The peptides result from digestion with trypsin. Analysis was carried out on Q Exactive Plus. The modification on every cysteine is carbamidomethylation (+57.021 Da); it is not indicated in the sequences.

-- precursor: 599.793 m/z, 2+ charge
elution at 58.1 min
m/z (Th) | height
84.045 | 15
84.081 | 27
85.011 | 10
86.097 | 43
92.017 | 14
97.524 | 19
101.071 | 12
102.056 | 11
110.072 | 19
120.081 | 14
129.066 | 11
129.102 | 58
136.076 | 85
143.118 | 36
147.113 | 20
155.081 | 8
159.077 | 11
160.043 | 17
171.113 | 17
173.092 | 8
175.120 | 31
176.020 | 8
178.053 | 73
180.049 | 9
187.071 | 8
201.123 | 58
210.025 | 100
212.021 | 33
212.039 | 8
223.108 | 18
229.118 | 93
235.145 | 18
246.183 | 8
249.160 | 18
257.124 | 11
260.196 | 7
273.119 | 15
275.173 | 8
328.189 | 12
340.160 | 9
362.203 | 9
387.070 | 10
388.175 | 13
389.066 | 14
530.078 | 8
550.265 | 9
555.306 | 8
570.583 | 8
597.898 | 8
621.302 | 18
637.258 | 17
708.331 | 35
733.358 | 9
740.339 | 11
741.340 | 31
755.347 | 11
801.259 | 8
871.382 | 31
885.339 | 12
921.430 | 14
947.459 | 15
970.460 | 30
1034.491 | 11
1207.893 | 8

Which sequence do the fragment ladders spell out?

The precursor has m/z 599.793 and charge 2+, which gives a neutral mass of 1197.571 Da.

y series | from C-terminus | start H2O + H+ (19.018):
y1 147.113: +128.095 = K
y2 275.173: +128.060 = Q
y3 362.203: +87.030 = S
y5 550.265: +188.062 = a gap that may be G + M, or S + T (this step gives no order)
y6 621.302: +71.037 = A
y7 708.331: +87.029 = S
y8 871.382: +163.051 = Y
y9 970.460: +99.078 = V
Delta mass, final y ion to intact peptide (MH+): 228.12 = a gap that may be D + L/I, or E + V (this step gives no order)

b ladder (N-terminus first), start = proton (1.007):
b2 229.118: +228.111 = a gap that may be D + L/I, or E + V, or M + P (this step gives no order)
b3 328.189: +99.071 = V

What the steps support is (228.111 Da)VYSA(188.062 Da)SQK; they leave the rest open.

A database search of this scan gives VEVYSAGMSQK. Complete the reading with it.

228.111 = VE (calculated 228.111)
188.062 = GM (calculated 188.062)
The peptide's calculated mass is 1197.570 Da.

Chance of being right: 99%
Peak identities:
ion	m/z
b2	229.12
Imm-Y	136.08
y1-H2O	129.10
a2	201.12
y7	708.33
y8	871.38
y9	970.46
Imm-K-NH3	84.08
y1	147.11
y6	621.30
Imm-E-H2O	84.05
Imm-Q	101.07
b3	328.19
Imm-E	102.06
y3	362.20
y5	550.27
y2	275.17